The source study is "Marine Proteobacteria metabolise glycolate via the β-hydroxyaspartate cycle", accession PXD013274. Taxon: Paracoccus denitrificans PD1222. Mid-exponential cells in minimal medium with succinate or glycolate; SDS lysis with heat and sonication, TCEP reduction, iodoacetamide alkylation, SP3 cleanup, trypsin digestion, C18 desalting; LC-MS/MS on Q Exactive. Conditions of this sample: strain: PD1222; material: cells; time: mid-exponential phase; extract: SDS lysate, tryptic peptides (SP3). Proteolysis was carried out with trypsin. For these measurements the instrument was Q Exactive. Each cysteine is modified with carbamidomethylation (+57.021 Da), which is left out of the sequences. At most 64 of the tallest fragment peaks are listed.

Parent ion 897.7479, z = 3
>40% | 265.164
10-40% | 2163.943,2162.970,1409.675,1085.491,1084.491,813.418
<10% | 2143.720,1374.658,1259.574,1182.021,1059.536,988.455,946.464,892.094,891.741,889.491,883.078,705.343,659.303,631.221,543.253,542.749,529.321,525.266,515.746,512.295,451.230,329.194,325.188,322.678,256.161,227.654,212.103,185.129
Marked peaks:
ion	m/z
y4	529.321
y4++	265.164
y5++ +D	322.678
y8++ +AGE	451.230
y9++ +E	515.746
y12++ +TGE	659.303
y21++	1182.021
b3 +TAR	329.194
b8	946.464
b9 +I	1059.536
b12 +GEE	1374.658
y4-NH3	512.295
y4-H2O++	256.161
p-H2O+++	891.741
p-NH3+++	892.094
int. PN	212.103
ID: TARPNYGWIGEETGEEAGEDPTRR (0.90)
Mods: none | Precursor error: -3.8 ppm | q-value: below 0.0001 | Species: Paracoccus denitrificans